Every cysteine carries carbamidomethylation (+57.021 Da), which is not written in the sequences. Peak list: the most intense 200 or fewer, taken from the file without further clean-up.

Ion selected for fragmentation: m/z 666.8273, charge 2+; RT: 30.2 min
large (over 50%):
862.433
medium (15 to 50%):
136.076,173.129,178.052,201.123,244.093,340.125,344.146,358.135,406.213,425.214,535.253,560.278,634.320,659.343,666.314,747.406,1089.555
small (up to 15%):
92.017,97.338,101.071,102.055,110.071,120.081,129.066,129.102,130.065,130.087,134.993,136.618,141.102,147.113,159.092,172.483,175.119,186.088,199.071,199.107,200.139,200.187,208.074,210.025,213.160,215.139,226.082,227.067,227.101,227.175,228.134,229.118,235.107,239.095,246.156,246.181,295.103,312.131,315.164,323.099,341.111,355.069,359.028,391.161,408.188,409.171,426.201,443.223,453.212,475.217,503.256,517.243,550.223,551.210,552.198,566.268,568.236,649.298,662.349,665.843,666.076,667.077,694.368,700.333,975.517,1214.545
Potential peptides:
#1 ENNIDIVECVK: secure, 99%
Formula: C55H93N15O21S
Theoretical neutral mass: 1331.6391 Da
Precursor mass error: +0.7 ppm
Backbone bonds with an ion: 9 of 10
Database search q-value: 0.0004
Residues whose order the peaks leave open: E1-N2
Fragment assignments:
a1: 102.055
y1-H2O: 129.102
y1-NH3: 130.087
y1: 147.113
int(NI-CO): 200.139
int(ID-CO): 201.123
int(IV): 213.160
b2-H2O: 226.082
b2-NH3: 227.067
int(NI): 228.134
int(ID): 229.118
b2: 244.093
y2: 246.181
b3-H2O: 340.125
b3-NH3: 341.111
b3: 358.135
y3: 406.213
b4-H2O: 453.212
y4-H2O: 517.243
y4: 535.253
b5-H2O: 568.236
y5: 634.320
y6: 747.406
y7: 862.433
y8: 975.517
y9: 1089.555

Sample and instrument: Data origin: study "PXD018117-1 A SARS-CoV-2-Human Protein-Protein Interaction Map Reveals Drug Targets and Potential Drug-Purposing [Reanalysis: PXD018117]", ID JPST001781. The enzyme used for digestion was trypsin. Spectrometer: Q Exactive Plus.